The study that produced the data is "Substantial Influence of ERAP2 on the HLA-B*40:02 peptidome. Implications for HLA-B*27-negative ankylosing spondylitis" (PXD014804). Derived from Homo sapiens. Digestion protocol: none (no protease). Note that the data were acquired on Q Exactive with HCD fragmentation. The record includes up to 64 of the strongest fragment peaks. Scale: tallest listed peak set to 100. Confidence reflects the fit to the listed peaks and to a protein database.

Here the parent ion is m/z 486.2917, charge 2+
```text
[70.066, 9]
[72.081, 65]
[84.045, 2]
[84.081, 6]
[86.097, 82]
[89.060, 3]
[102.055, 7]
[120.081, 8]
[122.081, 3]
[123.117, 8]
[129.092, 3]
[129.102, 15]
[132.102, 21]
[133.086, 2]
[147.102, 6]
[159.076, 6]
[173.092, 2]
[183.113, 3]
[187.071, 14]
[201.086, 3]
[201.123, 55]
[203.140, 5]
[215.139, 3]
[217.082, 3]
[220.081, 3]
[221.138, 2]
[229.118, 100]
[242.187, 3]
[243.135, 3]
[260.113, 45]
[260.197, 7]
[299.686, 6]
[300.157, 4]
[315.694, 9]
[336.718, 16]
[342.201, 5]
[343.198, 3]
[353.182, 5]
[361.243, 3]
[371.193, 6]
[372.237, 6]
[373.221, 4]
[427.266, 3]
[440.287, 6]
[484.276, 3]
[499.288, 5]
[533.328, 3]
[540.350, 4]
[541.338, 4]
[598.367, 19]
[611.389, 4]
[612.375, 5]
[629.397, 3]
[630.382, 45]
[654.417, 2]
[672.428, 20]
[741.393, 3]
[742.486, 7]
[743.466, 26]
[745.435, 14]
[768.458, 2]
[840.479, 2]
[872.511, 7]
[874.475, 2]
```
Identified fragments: {"y1 +L": 132.102, "y2 +K": 260.197, "y5 +SSV": 533.328, "y6 +P": 630.382, "y6++": 315.694, "y7 +L": 743.466, "y7++": 372.237, "y8 +E": 872.511, "b2 +VE": 229.118, "b3 +L": 342.201, "b8": 840.479, "y2-H2O": 242.187, "y4-NH3++": 215.139, "y6-H2O": 612.375, "a2": 201.123, "internal EL": 243.135, "internal PSSV": 371.193, "internal PSSVK": 499.288, "immonium P": 70.066, "immonium V": 72.081, "immonium E-H2O": 84.045, "immonium K-NH3": 84.081, "immonium L/I": 86.097, "immonium E": 102.055}
Proposed peptide: VELPSSVKL
Est. probability: 99%
PTMs: none
Explained intensity: 64%
Protein: Sacsin (SACS, Q9NZJ4)
Position in protein: 2027-2035
Neutral mass: 970.569 Da